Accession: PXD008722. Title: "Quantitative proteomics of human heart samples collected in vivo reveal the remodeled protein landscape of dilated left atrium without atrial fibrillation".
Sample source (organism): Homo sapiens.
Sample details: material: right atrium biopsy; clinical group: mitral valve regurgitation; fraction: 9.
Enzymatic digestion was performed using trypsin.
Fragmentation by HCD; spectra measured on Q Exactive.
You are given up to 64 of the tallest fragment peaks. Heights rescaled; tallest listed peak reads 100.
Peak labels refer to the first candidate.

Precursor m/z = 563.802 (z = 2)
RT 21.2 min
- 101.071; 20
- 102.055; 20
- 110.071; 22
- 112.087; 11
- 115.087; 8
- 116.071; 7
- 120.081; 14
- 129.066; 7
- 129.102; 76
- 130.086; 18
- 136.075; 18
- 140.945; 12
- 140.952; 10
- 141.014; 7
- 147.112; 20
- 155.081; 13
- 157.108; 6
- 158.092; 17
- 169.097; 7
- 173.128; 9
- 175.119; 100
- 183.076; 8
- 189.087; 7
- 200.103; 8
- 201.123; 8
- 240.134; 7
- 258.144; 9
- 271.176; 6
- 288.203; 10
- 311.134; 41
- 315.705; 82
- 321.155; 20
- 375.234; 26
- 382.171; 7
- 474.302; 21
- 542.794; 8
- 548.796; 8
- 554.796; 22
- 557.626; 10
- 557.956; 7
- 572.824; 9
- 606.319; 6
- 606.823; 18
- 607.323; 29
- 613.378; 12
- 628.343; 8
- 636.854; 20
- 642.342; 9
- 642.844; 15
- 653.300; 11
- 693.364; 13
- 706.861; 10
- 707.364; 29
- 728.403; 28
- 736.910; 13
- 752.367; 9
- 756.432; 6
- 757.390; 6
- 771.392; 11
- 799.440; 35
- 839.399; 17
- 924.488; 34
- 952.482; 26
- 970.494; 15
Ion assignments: 175.12 (y1 +R), 288.20 (y2 +L), 375.23 (y3 +S), 474.30 (y4 +V), 315.71 (y5(2+) +R), 183.08 (b2 +(pyro)-QA), 311.13 (b3 +Q), 382.17 (b4 +A), 653.30 (b6 +DR), 752.37 (b7 +V), 839.40 (b8 +S), 952.48 (b9 +L), 157.11 (y1-18), 158.09 (y1-17), 271.18 (y2-17), 613.38 (y5-17), 728.40 (y6-17), 799.44 (y7-17), 155.08 (a2), 924.49 (a9), 554.80 (p-18(2+)), 173.13 (internal-SL-28), 200.10 (internal-AQ), 201.12 (internal-SL), 101.07 (imm. Q), 112.09 (imm. R-17)
Peptide: (pyro)-QAQADRVSLR, 99%
Modified residues: cyclisation to pyroglutamate on the N-terminus; Intensity explained: 52%; Bonds covered: 8 of 9; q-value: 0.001; Source protein: HLA class I histocompatibility antigen, C alpha chain (HLA-C, P10321); Residues: 94-103; Organism: Homo sapiens; Observed mass: 1125.589 Da; Order not shown by the fragments: Q1-A2